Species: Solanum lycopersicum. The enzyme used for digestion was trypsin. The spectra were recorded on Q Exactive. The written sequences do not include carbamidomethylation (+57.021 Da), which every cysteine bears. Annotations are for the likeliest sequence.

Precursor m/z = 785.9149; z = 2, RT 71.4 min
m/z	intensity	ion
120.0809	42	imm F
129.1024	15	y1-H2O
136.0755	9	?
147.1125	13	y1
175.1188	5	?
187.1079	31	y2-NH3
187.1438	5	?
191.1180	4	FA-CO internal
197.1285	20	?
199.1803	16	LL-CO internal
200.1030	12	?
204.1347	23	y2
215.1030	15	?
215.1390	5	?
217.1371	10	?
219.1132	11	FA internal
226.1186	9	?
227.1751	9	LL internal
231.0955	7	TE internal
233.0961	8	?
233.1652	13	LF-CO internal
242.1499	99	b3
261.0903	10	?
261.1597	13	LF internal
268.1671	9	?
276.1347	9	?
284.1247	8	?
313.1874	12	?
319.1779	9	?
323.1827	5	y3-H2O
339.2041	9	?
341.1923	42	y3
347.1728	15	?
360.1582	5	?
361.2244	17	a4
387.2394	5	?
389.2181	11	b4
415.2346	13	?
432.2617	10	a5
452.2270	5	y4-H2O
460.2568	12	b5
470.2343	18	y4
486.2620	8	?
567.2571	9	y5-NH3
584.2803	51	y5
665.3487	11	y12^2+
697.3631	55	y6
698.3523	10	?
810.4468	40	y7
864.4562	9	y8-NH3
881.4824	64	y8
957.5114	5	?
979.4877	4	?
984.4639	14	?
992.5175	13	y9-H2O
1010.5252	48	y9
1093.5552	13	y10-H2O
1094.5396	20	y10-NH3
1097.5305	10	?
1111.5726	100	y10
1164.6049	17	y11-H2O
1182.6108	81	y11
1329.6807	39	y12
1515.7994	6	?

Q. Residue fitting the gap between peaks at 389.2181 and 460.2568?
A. Gap 71.0387: alanine (A), residue mass 71.0371.

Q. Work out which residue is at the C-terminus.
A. It is lysine (K).

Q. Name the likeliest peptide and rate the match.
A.
  GALFATEALLNEHGK (confidence 99%)

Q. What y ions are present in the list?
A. y1, y2, y3, y4, y5, y6, y7, y8, y9, y10, y11 and y12.

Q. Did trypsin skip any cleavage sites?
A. None.